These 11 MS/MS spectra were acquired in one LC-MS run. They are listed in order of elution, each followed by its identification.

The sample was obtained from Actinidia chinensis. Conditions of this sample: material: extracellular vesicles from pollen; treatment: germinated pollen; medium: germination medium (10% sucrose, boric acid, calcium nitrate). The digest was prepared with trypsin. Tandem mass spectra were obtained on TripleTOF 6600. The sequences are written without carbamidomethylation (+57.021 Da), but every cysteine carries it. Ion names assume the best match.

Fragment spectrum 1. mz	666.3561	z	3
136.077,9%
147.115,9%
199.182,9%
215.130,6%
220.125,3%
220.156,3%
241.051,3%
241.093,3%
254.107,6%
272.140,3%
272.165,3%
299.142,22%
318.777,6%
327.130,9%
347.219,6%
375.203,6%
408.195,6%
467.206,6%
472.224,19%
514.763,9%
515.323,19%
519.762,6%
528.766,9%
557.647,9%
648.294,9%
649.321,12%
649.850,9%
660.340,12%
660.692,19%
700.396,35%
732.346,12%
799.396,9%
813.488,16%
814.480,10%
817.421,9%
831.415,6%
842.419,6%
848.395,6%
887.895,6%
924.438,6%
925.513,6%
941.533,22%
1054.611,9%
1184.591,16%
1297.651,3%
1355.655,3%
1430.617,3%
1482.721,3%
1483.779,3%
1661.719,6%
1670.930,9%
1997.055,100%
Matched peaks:
mz,ion
136.077,immonium Y
147.115,y(1)
299.142,a(2)
327.130,b(2)
472.224,b(7)^2
515.323,y(5)
519.762,b(8)-18^2
528.766,b(8)^2
557.647,y(15)^3
660.692,precursor-17^3
700.396,y(7)
813.488,y(8)
817.421,b(14)-17^2
941.533,y(9)
1054.611,y(10)
1184.591,b(9)
1297.651,b(10)
1482.721,b(12)
1670.930,y(15)
1997.055,precursor
Sequences that fit:
* YYLHQHTIQLGQPATVK, 0.90
Calculated mass: 1996.0530 Da
Neutral mass: 1996.046 Da

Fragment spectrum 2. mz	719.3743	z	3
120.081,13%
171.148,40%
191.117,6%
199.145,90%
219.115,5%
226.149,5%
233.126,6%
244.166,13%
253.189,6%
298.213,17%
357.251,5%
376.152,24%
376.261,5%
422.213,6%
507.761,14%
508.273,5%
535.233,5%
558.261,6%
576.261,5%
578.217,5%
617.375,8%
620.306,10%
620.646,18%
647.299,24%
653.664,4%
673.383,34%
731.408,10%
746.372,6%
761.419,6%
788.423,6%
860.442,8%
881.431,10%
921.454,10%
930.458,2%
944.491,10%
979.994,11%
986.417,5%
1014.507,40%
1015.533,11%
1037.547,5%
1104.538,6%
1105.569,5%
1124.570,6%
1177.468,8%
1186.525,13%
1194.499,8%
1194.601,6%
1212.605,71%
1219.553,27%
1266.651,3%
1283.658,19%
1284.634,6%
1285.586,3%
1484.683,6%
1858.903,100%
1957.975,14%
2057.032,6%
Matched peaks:
mz,ion
171.148,a(2)
199.145,b(2)
298.213,b(3)
376.152,internal PYD
376.261,y(3)
507.761,y(9)^2
620.306,y(17)^3
647.299,internal PYDSLA
673.383,y(6)
788.423,y(7)
881.431,y(16)^2
921.454,y(17)-17^2
944.491,b(9)
1014.507,y(9)
1194.601,y(11)-18
1212.605,y(11)
1283.658,y(12)
1858.903,y(17)
1957.975,y(18)
2057.032,y(19)
Sequences that fit:
* VVVPYDSLAPTPEDPAETKK, 0.99
Calculated mass: 2155.1049 Da
Neutral mass: 2155.101 Da

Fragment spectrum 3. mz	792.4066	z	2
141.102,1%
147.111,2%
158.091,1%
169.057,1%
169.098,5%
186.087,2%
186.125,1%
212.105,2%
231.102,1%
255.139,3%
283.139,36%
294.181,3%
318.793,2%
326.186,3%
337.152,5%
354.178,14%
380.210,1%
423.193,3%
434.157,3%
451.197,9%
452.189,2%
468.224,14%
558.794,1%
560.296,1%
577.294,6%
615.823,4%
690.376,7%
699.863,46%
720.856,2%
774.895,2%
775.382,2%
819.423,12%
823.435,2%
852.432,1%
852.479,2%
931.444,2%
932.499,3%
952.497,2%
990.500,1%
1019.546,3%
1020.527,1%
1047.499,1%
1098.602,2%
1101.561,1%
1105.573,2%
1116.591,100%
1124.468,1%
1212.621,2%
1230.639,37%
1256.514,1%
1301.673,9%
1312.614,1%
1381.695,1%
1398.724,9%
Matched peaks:
mz,ion
141.102,internal PA-28
147.111,y(1)
158.091,a(2)
169.098,internal PA
186.087,b(2)
283.139,b(3)
294.181,y(2)
337.152,b(4)-17
354.178,b(4)
451.197,b(5)-17
468.224,b(5)
558.794,y(10)^2
577.294,y(5)
615.823,y(11)^2
690.376,y(6)
699.863,y(13)^2
819.423,y(7)
932.499,y(8)
990.500,b(10)-17
1019.546,y(9)
1047.499,b(11)-17
1098.602,y(10)-18
1116.591,y(10)
1212.621,y(11)-18
1230.639,y(11)
1301.673,y(12)
1381.695,y(13)-17
1398.724,y(13)
Sequences that fit:
* ANPANPSIELGPEFK, 0.99
Calculated mass: 1582.7991 Da
Neutral mass: 1582.799 Da

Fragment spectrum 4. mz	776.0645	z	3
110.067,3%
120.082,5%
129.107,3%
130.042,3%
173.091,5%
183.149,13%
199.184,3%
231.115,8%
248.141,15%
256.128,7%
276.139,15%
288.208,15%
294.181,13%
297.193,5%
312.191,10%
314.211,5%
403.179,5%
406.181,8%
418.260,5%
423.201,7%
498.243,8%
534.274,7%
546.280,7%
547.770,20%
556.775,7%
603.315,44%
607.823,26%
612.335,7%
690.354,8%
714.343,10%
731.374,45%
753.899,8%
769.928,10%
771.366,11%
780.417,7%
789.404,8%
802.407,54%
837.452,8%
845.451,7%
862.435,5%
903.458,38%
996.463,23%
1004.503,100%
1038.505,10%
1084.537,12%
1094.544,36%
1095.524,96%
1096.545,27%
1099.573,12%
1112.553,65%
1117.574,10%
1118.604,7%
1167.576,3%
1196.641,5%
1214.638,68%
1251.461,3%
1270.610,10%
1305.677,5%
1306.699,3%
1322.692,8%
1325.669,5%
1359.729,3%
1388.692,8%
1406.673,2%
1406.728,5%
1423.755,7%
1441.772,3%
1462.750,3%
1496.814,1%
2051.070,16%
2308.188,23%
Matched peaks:
mz,ion
120.082,immonium F
173.091,internal TA
248.141,a(2)
276.139,b(2)
288.208,y(2)
294.181,internal PIT-18
312.191,internal PIT
406.181,b(3)-17
423.201,b(3)
498.243,b(9)-18^2
546.280,y(4)
547.770,b(10)-18^2
556.775,b(10)^2
603.315,y(5)
607.823,y(11)^2
612.335,internal PITTAQ
714.343,y(6)-17
731.374,y(6)
753.899,b(14)-18^2
789.404,b(15)-18^2
802.407,y(7)
862.435,b(16)^2
903.458,y(8)
996.463,b(9)-17
1004.503,y(9)
1094.544,b(10)-18
1095.524,b(10)-17
1099.573,y(20)^2
1112.553,b(10)
1117.574,y(10)
1196.641,y(11)-18
1214.638,y(11)
1305.677,b(12)-17
1322.692,b(12)
1406.728,b(13)-17
1423.755,b(13)
1441.772,y(14)
2051.070,y(19)
Sequences that fit:
* QFFIDHPGAVPITTAQGEELR, 0.99
Calculated mass: 2325.1753 Da
Neutral mass: 2325.172 Da

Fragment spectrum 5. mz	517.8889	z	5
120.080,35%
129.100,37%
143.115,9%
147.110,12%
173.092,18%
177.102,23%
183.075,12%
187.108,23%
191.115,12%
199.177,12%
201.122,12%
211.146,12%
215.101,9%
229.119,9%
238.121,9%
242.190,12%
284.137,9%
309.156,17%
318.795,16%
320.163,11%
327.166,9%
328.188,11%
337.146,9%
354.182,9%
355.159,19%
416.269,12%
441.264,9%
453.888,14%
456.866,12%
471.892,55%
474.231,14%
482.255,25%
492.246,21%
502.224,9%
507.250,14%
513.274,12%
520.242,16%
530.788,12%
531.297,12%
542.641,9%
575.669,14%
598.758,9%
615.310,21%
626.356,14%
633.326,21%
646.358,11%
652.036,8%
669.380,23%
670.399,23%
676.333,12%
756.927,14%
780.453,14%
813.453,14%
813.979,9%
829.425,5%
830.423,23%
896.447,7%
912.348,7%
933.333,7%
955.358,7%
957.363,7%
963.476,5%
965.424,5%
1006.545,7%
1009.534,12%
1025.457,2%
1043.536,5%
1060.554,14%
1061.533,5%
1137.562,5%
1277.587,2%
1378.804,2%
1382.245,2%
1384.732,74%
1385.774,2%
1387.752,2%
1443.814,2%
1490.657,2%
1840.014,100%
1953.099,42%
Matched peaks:
mz,ion
120.080,immonium F
173.092,a(2)
183.075,b(2)-18
187.108,internal DV-28
201.122,internal LD-28
211.146,internal LP
215.101,internal DV
229.119,internal LD
320.163,internal TAF
328.188,internal LDV
355.159,b(4)-18
482.255,y(8)^2
492.246,a(5)
502.224,b(5)-18
520.242,b(5)
530.788,y(9)^2
542.641,y(14)^3
575.669,y(15)^3
615.310,b(6)-18
626.356,y(5)
633.326,b(6)
756.927,y(13)^2
813.453,y(14)^2
1043.536,y(9)-17
1060.554,y(9)
1384.732,y(12)
1840.014,y(16)
1953.099,y(17)
Sequences that fit:
* EATAFLLDVLKPNLPEHAHLQTK, 0.90
Calculated mass: 2584.4013 Da
Neutral mass: 2584.408 Da

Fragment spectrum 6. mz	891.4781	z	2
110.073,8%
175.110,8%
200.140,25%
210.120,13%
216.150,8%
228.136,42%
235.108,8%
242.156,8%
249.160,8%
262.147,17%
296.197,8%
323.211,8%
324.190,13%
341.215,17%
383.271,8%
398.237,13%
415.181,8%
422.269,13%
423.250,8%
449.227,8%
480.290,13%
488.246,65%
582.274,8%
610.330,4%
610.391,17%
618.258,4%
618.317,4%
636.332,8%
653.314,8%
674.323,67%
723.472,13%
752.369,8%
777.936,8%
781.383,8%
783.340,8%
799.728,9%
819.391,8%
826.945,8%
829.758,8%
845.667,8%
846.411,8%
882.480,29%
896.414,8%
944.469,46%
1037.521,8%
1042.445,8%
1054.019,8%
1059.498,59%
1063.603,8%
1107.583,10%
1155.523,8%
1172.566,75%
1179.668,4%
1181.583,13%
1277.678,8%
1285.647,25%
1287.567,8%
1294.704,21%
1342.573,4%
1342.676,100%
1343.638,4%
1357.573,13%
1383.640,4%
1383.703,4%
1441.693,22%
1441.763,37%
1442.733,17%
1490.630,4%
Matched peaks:
mz,ion
200.140,a(2)
210.120,b(2)-18
228.136,b(2)
262.147,y(2)
323.211,b(3)-18
324.190,b(3)-17
341.215,b(3)
422.269,b(4)-18
480.290,b(5)-17
488.246,y(4)
610.391,b(6)
674.323,y(5)
723.472,b(7)
882.480,precursor-18^2
944.469,y(8)
1042.445,y(9)-17
1059.498,y(9)
1155.523,y(10)-17
1172.566,y(10)
1277.678,b(12)-17
1285.647,y(11)
1294.704,b(12)
1342.676,y(12)
1441.763,y(13)
Sequences that fit:
* QVIVGLLDNGVWPESR, 0.99
Calculated mass: 1780.9472 Da
Neutral mass: 1780.942 Da

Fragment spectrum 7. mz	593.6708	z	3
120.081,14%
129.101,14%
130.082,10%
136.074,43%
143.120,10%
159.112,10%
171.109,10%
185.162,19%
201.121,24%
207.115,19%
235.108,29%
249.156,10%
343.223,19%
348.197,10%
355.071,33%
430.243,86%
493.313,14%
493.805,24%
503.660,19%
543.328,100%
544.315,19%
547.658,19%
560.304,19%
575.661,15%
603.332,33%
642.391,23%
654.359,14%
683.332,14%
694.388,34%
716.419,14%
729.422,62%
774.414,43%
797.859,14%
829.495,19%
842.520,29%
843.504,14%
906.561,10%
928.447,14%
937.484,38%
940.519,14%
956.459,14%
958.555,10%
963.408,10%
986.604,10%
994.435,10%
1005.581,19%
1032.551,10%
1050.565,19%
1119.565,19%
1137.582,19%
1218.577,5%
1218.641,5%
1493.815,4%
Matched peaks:
mz,ion
136.074,immonium Y
207.115,a(2)
235.108,b(2)
348.197,b(3)
430.243,y(4)
543.328,y(5)
642.391,y(6)
729.422,y(7)
774.414,b(7)
842.520,y(8)
937.484,b(8)
1005.581,y(9)
1032.551,b(9)-18
1050.565,b(9)
1119.565,b(10)-18
1137.582,b(10)
1218.641,b(11)-18
Sequences that fit:
* AYLGQQLYLSVLSPAR, 0.90
Calculated mass: 1777.9727 Da
Neutral mass: 1777.991 Da

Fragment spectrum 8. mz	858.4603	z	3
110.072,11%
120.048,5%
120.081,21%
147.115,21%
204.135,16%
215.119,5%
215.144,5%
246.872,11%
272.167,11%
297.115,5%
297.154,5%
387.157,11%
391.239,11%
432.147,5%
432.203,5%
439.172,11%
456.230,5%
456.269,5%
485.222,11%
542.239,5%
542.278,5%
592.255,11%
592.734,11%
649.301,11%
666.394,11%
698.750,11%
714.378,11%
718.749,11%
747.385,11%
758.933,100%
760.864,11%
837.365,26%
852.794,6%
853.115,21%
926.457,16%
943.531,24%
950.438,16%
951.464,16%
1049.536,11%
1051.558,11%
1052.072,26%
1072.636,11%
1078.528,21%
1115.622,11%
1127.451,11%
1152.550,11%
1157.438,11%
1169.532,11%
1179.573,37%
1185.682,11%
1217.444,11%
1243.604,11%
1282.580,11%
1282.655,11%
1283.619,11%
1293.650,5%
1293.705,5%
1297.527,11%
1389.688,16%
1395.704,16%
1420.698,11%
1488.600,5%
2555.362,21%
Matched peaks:
mz,ion
120.081,immonium F
147.115,y(1)
391.239,y(3)
666.394,y(11)^2
852.794,precursor-17^3
943.531,y(8)
1051.558,y(19)^2
1115.622,y(20)^2
1389.688,b(13)
Sequences that fit:
* QSQKPDTSGLAEFLKPLNEVIMK, 0.90
Calculated mass: 2572.3571 Da
Neutral mass: 2572.359 Da

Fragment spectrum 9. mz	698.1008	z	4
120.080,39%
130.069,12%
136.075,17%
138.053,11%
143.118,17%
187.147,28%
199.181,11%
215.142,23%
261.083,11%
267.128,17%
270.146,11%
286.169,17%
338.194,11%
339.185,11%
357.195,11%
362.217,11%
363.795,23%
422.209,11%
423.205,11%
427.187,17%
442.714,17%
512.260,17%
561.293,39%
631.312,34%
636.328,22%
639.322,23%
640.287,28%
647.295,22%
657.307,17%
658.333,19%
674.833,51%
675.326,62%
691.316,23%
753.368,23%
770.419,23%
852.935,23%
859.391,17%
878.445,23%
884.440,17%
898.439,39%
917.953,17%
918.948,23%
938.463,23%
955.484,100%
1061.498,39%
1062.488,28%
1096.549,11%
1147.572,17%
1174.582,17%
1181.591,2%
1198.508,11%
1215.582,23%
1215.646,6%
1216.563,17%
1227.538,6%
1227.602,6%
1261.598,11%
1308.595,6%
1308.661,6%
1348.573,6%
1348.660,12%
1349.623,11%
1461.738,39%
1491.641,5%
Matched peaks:
mz,ion
136.075,immonium Y
187.147,a(2)
215.142,b(2)
561.293,y(6)
631.312,y(12)^2
639.322,b(7)-18
640.287,b(7)-17
657.307,b(7)
674.833,y(13)^2
753.368,b(8)-17
770.419,b(8)
884.440,b(9)
898.439,y(9)
917.953,y(17)^2
938.463,b(10)-17
955.484,b(10)
1061.498,y(10)
1174.582,y(11)
1215.582,b(12)
1261.598,y(12)
1348.660,y(13)
1461.738,y(14)
Sequences that fit:
* TLAENAGLNAMEIISSLYAEHAAGNTK, 0.99
Calculated mass: 2788.3702 Da
Neutral mass: 2788.374 Da

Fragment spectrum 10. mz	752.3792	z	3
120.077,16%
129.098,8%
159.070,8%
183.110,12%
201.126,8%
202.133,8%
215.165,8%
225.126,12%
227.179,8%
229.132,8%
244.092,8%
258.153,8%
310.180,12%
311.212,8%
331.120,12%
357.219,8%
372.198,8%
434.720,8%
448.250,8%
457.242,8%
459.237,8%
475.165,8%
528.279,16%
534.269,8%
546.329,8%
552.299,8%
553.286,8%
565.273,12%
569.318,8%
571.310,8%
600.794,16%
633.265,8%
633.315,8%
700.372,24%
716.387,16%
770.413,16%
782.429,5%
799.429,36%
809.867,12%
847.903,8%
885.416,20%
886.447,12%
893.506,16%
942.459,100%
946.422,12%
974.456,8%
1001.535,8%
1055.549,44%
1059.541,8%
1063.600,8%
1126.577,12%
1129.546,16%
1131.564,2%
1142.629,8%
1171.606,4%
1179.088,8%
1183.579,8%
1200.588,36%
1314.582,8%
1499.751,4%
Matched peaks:
mz,ion
244.092,internal DQ
310.180,y(2)
457.242,y(3)
528.279,y(4)
700.372,b(6)
770.413,y(6)
799.429,b(7)
942.459,y(8)
1055.549,y(9)
1126.577,y(10)
1129.546,b(10)
1183.579,b(11)-17
1200.588,b(11)
Sequences that fit:
* FPNLEVVSDQAIGDLEAFYK, 0.90
Calculated mass: 2254.1158 Da
Neutral mass: 2254.116 Da

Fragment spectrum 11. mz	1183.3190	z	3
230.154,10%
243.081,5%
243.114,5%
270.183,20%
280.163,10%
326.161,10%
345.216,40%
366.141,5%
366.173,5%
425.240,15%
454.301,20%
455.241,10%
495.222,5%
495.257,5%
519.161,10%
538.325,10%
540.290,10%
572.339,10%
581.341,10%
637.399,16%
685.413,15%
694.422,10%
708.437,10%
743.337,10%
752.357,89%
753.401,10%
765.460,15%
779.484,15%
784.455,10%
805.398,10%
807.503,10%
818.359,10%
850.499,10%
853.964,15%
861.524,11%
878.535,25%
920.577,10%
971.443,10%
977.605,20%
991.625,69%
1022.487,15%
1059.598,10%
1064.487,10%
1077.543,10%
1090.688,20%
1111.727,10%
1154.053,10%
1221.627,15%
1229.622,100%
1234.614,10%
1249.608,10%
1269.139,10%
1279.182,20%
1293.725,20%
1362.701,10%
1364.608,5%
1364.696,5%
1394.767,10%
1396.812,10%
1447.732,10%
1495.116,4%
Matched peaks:
mz,ion
230.154,y(2)-18
270.183,b(3)
345.216,y(3)
425.240,internal PIDV
454.301,b(5)
538.325,internal PIDVI
572.339,y(5)
685.413,y(6)
753.401,y(13)-17^2
853.964,y(15)^2
878.535,b(9)
991.625,b(10)
1090.688,b(11)
1229.622,y(23)^2
1279.182,y(24)^2
1293.725,y(11)
1394.767,y(12)
Sequences that fit:
* VGLIAPIDVIVPPGNTGLDPSQTSFFQVLNIPTK, 0.90
Calculated mass: 3546.9338 Da
Neutral mass: 3546.935 Da